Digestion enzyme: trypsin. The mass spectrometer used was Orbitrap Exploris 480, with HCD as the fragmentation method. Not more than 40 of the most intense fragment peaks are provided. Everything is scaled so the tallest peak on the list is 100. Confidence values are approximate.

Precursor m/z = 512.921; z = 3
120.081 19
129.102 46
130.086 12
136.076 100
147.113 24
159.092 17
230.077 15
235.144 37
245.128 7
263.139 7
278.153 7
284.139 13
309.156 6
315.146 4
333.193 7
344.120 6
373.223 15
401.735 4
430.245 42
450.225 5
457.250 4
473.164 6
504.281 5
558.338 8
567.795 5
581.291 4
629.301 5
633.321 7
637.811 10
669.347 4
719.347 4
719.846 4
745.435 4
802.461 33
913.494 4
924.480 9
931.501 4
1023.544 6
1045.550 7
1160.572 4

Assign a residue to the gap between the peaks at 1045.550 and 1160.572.
A difference of 115.022 is observed; it matches aspartate (D), residue mass 115.027.

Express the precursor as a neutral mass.
First m/z − 1.00728, then × 3: 1535.741 Da.

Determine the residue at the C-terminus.
The residue is lysine (K).

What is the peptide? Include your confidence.
VYNDNEPFKPWK [99%]

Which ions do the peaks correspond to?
{"imm(F)": 120.081, "y(1)-H2O": 129.102, "y(1)-NH3": 130.086, "imm(Y)": 136.076, "y(1)": 147.113, "imm(W)": 159.092, "internal ND": 230.077, "a(2)": 235.144, "b(2)-H2O": 245.128, "b(2)": 263.139, "internal PW": 284.139, "y(2)": 333.193, "internal NDN": 344.120, "internal PFK": 373.223, "y(6) 2+": 401.735, "y(3)": 430.245, "y(7)-H2O 2+": 457.250, "internal NDNE": 473.164, "y(4)": 558.338, "y(10)-NH3 2+": 629.301, "y(10) 2+": 637.811, "y(11) 2+": 719.347, "y(11) 2+ isotope": 719.846, "y(6)": 802.461, "y(7)-H2O": 913.494, "y(7)": 931.501, "y(8)": 1045.550, "y(9)": 1160.572}

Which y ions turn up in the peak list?
y1, y2, y3, y4, y6, y7, y8, y9, y10 and y11.

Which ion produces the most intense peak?
Peak m/z 136.076 -> imm(Y): the immonium ion of tyrosine.

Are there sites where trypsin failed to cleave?
No site was missed.